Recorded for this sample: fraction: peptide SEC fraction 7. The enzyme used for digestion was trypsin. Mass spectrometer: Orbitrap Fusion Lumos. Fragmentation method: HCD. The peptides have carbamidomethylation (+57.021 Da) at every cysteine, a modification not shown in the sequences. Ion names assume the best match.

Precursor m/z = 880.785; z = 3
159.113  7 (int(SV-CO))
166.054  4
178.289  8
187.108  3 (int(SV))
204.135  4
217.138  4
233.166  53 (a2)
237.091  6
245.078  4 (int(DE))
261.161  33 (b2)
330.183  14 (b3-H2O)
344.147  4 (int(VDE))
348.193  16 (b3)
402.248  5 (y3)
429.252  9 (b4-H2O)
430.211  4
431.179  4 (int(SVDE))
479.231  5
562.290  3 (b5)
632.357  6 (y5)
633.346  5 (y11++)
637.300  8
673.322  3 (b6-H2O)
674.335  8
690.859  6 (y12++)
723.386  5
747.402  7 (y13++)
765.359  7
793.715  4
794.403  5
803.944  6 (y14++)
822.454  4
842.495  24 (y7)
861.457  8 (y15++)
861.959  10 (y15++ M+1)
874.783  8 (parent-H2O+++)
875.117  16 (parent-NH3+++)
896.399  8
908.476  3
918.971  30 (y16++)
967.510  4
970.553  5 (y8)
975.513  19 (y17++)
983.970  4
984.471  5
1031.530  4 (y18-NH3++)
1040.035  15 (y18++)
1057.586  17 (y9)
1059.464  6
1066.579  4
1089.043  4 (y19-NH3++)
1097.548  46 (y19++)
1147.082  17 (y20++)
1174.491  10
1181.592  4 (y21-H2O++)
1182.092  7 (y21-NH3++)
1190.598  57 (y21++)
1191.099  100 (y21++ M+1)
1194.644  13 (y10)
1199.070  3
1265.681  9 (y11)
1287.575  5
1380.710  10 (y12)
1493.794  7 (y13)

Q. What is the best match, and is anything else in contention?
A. FLSVDEIDDIIDAHSQPIMVLNR
Assignment confidence: 0.99

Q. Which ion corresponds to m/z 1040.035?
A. The peak at m/z 1040.035 is y18++: the last 18 residues (EIDDIIDAHSQPIMVLNR), charge 2+.

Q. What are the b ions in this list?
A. b2, b3 and b5.

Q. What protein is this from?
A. HTH-type transcriptional regulator AscG (ascG, P24242), residues 127 to 149.